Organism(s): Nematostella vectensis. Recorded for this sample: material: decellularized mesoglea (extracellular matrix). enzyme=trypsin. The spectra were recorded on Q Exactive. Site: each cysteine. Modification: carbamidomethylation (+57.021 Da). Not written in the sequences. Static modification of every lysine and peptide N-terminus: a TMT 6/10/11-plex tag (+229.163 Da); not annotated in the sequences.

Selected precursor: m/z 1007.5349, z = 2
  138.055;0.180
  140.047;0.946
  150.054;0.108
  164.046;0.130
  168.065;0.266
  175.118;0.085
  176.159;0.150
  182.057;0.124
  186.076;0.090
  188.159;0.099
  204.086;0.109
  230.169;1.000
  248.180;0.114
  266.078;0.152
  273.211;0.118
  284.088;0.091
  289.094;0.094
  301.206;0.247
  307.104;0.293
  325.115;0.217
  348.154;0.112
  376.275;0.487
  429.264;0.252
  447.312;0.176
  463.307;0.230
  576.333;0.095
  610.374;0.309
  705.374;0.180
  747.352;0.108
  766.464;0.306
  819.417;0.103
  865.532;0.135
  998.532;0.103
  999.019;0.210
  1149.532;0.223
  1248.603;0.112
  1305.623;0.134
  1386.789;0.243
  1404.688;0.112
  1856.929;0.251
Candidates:
1) AQFENSNEVGVFSK - 0.99
Modifications: only the fixed ones
Formula: C84[13C]8H142N20[15N]2O28
Monoisotopic mass: 2013.0573 Da
Precursor mass error: -1.0 ppm
Explained intensity: 51%
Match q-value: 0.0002
Taxon: Nematostella vectensis
Measured neutral mass: 2013.055 Da
Assignments:
* 230.169 = cleaved tag
* 273.211 = a1
* 301.206 = b1
* 376.275 = y1
* 429.264 = b2
* 463.307 = y2
* 576.333 = b3
* 610.374 = y3
* 705.374 = b4
* 766.464 = y5
* 819.417 = b5
* 865.532 = y6
* 998.532 = precursor-H2O(2+)
* 999.019 = precursor-NH3(2+)
* 1149.532 = b8
* 1248.603 = b9
* 1305.623 = b10
* 1404.688 = b11